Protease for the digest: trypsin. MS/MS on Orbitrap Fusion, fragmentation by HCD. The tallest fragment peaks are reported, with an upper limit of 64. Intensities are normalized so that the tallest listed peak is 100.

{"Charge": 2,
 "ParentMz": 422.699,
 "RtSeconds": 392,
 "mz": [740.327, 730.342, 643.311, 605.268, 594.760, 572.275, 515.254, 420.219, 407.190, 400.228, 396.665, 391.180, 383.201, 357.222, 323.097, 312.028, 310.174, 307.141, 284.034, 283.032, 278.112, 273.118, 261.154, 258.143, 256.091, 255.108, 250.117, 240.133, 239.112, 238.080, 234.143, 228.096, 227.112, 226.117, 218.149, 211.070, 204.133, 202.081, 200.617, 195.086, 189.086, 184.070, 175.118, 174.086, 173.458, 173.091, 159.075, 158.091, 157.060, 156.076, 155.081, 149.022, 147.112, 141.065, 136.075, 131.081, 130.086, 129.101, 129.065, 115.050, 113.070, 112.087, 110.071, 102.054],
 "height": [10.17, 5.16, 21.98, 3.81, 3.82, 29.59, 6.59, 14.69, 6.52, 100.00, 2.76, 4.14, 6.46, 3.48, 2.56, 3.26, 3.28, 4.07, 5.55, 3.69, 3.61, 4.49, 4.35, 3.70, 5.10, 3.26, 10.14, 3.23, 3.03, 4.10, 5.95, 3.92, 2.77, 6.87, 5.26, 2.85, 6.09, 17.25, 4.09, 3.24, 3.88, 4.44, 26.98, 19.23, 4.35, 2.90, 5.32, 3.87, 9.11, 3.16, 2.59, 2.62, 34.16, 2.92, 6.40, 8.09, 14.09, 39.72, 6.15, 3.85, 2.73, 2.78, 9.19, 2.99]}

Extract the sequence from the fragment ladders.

The neutral mass of the precursor (m/z 422.699, 2+) is 843.383 Da.

y series | from C-terminus | start H2O + H+ (19.018):
y1 175.118: +156.100 = R
y3 400.228: +225.110 = a gap consistent with P + Q
y4 515.254: +115.026 = D
y5 572.275: +57.021 = G
y6 643.311: +71.036 = A
y7 730.342: +87.031 = S
Going from the last y ion to the whole peptide (MH+): 114.05 = N

b ladder from the N-terminus, baseline proton = 1.007:
b2 202.081: +201.074 = a gap consistent with N + S
b3 273.118: +71.037 = A

From these steps alone: NSAGD(225.110 Da)R.

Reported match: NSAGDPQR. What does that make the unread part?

PQ weighs 225.111, for the gap of 225.110.
Peptide mass: 843.383 Da (calculated).

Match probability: 99%
Matched peaks:
ion	m/z
imm. R-NH3	112.087
AG internal	129.065
SA-CO internal	131.081
SA-H2O internal	141.065
y1-NH3+	158.091
SA internal	159.075
a2+	174.086
y1+	175.118
b2-H2O+	184.070
b2+	202.081
PQ internal	226.117
b3-H2O+	255.108
b3-NH3+	256.091
b3+	273.118
y3-NH3+	383.201
y3+	400.228
y4+	515.254
y5+	572.275
y6+	643.311
y7+	730.342